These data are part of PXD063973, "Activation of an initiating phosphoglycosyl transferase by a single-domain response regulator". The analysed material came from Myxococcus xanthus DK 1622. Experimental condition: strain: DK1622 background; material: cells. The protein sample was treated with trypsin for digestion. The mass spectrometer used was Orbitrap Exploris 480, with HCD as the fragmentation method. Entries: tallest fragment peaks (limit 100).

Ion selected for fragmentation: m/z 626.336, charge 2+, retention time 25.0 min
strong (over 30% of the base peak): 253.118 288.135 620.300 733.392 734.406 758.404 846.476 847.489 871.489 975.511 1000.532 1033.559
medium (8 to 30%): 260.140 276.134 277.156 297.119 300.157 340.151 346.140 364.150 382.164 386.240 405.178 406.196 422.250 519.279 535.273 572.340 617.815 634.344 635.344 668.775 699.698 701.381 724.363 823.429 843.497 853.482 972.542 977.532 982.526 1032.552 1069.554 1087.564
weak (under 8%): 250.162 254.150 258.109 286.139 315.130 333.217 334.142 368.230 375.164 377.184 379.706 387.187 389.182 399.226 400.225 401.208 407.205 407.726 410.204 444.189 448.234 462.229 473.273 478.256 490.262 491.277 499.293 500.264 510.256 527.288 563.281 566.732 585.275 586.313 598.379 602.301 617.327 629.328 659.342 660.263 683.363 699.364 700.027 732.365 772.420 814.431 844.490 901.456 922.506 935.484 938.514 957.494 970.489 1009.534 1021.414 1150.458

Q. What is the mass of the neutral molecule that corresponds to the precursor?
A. 1250.657 Da, from (m/z − 1.00728) × 2.

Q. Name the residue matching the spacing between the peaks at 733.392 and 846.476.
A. The peaks are 113.084 apart, matching leucine or isoleucine (L/I) with residue mass 113.084.

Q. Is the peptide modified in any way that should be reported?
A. No, none to report.

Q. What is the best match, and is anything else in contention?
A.
1. YLEILGTSAER | 90%

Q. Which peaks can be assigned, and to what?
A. 620.300 -> y6 | 733.392 -> y7 | 975.511 -> y9 | 846.476 -> y8 | 406.196 -> b3 | 277.156 -> b2 | 617.815 -> precursor-NH3²⁺ | 519.279 -> b4 | 563.281 -> y5 | 772.420 -> b7-H2O | 617.327 -> precursor-H2O²⁺ | 957.494 -> y9-H2O | 462.229 -> y4 | 602.301 -> y6-H2O

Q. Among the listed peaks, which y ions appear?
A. y4, y5, y6, y7, y8 and y9.